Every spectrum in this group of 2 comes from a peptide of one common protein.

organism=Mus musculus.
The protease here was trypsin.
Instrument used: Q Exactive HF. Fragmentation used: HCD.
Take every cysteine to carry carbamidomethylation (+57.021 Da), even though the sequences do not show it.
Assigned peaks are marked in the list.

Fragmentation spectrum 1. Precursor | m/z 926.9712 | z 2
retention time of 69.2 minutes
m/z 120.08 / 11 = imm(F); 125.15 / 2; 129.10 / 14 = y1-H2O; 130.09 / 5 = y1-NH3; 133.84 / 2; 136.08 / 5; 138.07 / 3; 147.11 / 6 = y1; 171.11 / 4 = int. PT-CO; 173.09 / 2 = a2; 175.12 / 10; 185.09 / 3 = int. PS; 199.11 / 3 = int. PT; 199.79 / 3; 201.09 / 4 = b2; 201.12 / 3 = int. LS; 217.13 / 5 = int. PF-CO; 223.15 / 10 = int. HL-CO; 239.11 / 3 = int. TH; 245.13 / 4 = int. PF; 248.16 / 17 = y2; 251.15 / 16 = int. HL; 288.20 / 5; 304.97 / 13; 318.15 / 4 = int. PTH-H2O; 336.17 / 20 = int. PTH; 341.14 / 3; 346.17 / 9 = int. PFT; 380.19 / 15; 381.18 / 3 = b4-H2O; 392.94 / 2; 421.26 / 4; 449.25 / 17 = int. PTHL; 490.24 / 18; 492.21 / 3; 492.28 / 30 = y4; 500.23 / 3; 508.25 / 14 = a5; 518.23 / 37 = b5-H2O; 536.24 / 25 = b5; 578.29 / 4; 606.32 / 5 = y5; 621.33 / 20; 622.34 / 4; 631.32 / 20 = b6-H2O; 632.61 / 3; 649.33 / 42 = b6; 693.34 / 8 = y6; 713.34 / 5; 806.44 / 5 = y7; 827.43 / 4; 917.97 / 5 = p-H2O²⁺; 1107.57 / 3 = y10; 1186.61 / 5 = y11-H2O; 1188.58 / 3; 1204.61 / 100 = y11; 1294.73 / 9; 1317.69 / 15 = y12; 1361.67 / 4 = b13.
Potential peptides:
#1 EAPTHLPSVDLSNPFTK (confidence 0.99)

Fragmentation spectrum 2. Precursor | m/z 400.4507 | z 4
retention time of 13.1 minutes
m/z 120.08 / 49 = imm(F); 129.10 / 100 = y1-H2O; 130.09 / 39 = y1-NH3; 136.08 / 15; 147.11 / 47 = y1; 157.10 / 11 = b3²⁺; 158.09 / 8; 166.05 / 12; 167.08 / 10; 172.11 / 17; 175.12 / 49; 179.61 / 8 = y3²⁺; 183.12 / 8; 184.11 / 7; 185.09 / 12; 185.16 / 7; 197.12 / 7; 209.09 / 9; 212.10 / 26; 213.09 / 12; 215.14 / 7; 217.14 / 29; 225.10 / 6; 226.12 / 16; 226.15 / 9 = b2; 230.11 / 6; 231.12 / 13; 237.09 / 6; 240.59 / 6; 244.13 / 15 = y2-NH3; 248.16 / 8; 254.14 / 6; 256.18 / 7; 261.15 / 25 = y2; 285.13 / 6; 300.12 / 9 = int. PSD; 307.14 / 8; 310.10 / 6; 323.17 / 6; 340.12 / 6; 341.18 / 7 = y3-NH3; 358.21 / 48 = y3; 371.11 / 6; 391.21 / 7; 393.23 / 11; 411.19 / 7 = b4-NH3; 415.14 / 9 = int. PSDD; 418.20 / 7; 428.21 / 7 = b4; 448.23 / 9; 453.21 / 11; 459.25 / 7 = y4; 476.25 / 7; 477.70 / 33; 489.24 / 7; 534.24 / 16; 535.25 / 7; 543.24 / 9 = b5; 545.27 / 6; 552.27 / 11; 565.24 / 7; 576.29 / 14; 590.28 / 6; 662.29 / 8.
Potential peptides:
#1 KPSDDKHFGQTPNK (confidence 0.99)

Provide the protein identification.
Regulation of nuclear pre-mRNA domain-containing protein 2 (Rprd2, Q6NXI6).

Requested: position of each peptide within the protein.
KPSDDKHFGQTPNK (1038-1051), EAPTHLPSVDLSNPFTK (1248-1264).

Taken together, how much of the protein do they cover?
31 out of 1469 residues (2%).